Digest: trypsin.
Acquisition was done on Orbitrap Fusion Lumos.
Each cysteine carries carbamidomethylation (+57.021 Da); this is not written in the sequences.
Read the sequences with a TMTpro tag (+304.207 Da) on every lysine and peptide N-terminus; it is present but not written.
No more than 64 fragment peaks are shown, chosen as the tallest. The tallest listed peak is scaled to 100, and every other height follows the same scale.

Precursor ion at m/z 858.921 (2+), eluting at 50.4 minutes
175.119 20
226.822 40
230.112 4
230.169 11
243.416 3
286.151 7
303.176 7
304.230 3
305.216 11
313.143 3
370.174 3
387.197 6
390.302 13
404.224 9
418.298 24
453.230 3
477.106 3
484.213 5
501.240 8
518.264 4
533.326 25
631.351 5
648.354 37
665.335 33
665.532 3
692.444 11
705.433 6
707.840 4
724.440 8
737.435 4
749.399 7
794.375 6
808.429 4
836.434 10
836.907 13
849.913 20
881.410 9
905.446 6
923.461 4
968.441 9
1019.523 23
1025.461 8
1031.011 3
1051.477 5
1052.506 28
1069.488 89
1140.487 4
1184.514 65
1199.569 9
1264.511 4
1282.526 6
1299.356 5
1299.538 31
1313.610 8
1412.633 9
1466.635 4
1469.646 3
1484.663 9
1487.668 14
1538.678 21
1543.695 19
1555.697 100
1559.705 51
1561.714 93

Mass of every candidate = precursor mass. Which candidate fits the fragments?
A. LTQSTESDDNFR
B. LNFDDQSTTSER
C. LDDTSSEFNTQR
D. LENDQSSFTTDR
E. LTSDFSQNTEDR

Answer: C, LDDTSSEFNTQR.

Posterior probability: 0.99
Explained peaks: 175.119 -> y1 | 230.112 -> int. TQ | 286.151 -> y2-NH3 | 303.176 -> y2 | 305.216 -> cleaved tag | 387.197 -> y3-NH3 | 390.302 -> a1 | 404.224 -> y3 | 418.298 -> b1 | 501.240 -> y4-NH3 | 518.264 -> y4 | 533.326 -> b2 | 648.354 -> b3 | 665.335 -> y5 | 749.399 -> b4 | 794.375 -> y6 | 836.434 -> b5 | 849.913 -> precursor-H2O^2 | 881.410 -> y7 | 905.446 -> b6-H2O | 923.461 -> b6 | 968.441 -> y8 | 1051.477 -> y9-H2O | 1052.506 -> b7 | 1069.488 -> y9 | 1184.514 -> y10 | 1199.569 -> b8 | 1282.526 -> y11-NH3 | 1299.538 -> y11 | 1313.610 -> b9